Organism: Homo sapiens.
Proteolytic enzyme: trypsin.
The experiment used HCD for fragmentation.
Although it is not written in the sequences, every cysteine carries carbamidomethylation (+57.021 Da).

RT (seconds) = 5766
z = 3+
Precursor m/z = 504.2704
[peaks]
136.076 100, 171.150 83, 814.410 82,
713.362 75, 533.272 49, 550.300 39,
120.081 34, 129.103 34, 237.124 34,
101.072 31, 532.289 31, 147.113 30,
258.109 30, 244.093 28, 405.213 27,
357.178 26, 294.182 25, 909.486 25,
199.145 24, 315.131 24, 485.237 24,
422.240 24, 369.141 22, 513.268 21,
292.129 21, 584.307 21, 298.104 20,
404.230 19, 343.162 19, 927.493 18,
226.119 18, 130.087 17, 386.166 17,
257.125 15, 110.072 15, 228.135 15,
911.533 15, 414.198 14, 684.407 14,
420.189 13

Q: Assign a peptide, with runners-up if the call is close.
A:
1. VVQDAALTYQQFK, almost certain

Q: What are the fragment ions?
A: 136.076 immonium Y | 171.150 a2 | 814.410 y6 | 713.362 y5 | 533.272 y4-NH3 | 550.300 y4 | 120.081 immonium F | 129.103 y1-H2O | 101.072 immonium Q | 532.289 y4-H2O | 147.113 y1 | 258.109 internal-DAA | 244.093 internal-QD | 405.213 y3-NH3 | 294.182 y2 | 909.486 y7-H2O | 199.145 b2 | 315.131 internal-QDA | 422.240 y3 | 513.268 b5 | 292.129 internal-YQ | 584.307 b6 | 404.230 y3-H2O | 343.162 internal-VQD | 927.493 y7 | 130.087 y1-NH3 | 386.166 internal-QDAA | 257.125 internal-QQ | 228.135 internal-VQ | 414.198 internal-VQDA | 420.189 internal-YQQ